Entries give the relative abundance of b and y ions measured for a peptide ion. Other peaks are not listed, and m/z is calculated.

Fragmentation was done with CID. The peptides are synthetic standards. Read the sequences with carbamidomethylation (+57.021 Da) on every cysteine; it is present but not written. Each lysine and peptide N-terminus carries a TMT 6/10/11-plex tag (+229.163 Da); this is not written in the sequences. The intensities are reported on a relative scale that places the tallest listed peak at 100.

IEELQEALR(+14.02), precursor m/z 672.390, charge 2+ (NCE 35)
189.1346 [4] [y1]
302.2187 [3] [y2]
315.6821 [20] [y5^2]
343.2543 [29] [b1]
373.2558 [44] [y3]
472.2969 [47] [b2]
502.2984 [9] [y4]
601.3395 [83] [b3]
630.3569 [14] [y5]
714.4235 [58] [b4]
743.4410 [57] [y6]
842.4821 [49] [b5]
872.4836 [59] [y7]
971.5247 [92] [b6]
1001.5262 [100] [y8]
1042.5618 [99] [b7]
1155.6459 [63] [b8]

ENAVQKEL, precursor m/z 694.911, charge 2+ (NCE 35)
359.2128 [13] [b1]
473.2557 [11] [b2]
515.8083 [1] [y7^2]
544.2928 [17] [b3]
564.8425 [41] [b6^2]
618.4024 [19] [y3]
629.3638 [100] [b7^2]
643.3613 [18] [b4]
746.4610 [18] [y4]
771.4199 [14] [b5]
845.5294 [14] [y5]
916.5665 [16] [y6]
1030.6094 [22] [y7]

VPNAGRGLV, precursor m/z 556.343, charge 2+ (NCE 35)
231.1703 [4] [y2]
329.2386 [44] [b1]
392.2272 [2] [y8^2]
412.7506 [19] [b6^2]
441.2614 [3] [b7^2]
497.8034 [9] [b8^2]
501.3144 [1] [y5]
540.3343 [2] [b3]
572.3515 [1] [y6]
611.3714 [2] [b4]
668.3929 [3] [b5]
686.3944 [2] [y7]
783.4471 [100] [y8]

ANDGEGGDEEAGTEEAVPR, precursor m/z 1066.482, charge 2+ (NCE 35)
301.2073 [1] [b1]
371.2401 [2] [y3]
415.2502 [9] [b2]
442.2773 [13] [y4]
530.2772 [92] [b3]
571.3198 [17] [y5]
587.2986 [5] [b4]
700.3624 [2] [y6]
716.3412 [24] [b5]
773.3627 [6] [b6]
801.4101 [4] [y7]
801.8475 [1] [y16^2]
830.3842 [4] [b7]
858.4316 [11] [y8]
859.3610 [4] [y17^2]
929.4687 [27] [y9]
945.4111 [61] [b8]
1074.4537 [7] [b9]
1187.5538 [56] [y11]
1203.4963 [22] [b10]
1274.5334 [10] [b11]
1302.5808 [3] [y12]
1331.5549 [3] [b12]
1359.6023 [5] [y13]
1416.6238 [33] [y14]
1432.6025 [2] [b13]
1545.6664 [4] [y15]
1561.6451 [8] [b14]
1602.6877 [100] [y16]
1690.6877 [10] [b15]
1717.7147 [5] [y17]
1761.7249 [5] [b16]
1831.7577 [5] [y18]
1860.7933 [13] [b17]
1957.8461 [2] [b18]

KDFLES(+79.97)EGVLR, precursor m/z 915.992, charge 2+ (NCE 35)
288.2030 [4] [y2]
370.6706 [1] [y6^2]
387.2714 [4] [y3]
435.1919 [20] [y7^2]
444.2929 [32] [y4]
491.7339 [4] [y8^2]
546.3287 [11] [b5^2]
573.3355 [31] [y5]
587.4281 [19] [b1]
622.7816 [2] [y10^2]
694.3492 [6] [b7^2]
702.4550 [100] [b2]
722.8599 [5] [b8^2]
740.3339 [21] [y6]
772.3941 [17] [b9^2]
828.9362 [21] [b10^2]
849.5234 [24] [b3]
869.3765 [27] [y7]
962.6075 [11] [b4]
982.4605 [3] [y8]
1091.6501 [34] [b5]
1129.5289 [52] [y9]
1244.5559 [7] [y10]
1258.6484 [5] [b6]
1387.6910 [3] [b7]
1444.7125 [2] [b8]
1543.7810 [3] [b9]
1656.8650 [8] [b10]

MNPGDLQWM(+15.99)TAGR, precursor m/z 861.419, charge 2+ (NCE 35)
361.2107 [10] [b1]
475.2536 [30] [b2]
744.3548 [100] [b5]
978.4825 [50] [y8]
985.4974 [10] [b7]
1247.5837 [20] [y11]

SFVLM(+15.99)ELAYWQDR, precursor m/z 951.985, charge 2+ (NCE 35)
290.1459 [3] [y2]
317.2022 [16] [b1]
418.2045 [13] [y3]
419.6957 [3] [y6^2]
464.2707 [55] [b2]
476.2378 [7] [y7^2]
563.3391 [100] [b3]
604.2838 [45] [y4]
614.2768 [6] [y9^2]
670.8188 [4] [y10^2]
676.4232 [83] [b4]
720.3530 [22] [y11^2]
767.3471 [58] [y5]
823.4586 [35] [b5]
838.3842 [70] [y6]
1065.5852 [38] [b7]
1080.5109 [38] [y8]
1136.6223 [51] [b8]
1227.5463 [26] [y9]
1299.6857 [35] [b9]
1340.6304 [36] [y10]
1439.6987 [16] [y11]
1485.7649 [10] [b10]
1586.7672 [12] [y12]
1613.8235 [4] [b11]
1728.8505 [38] [b12]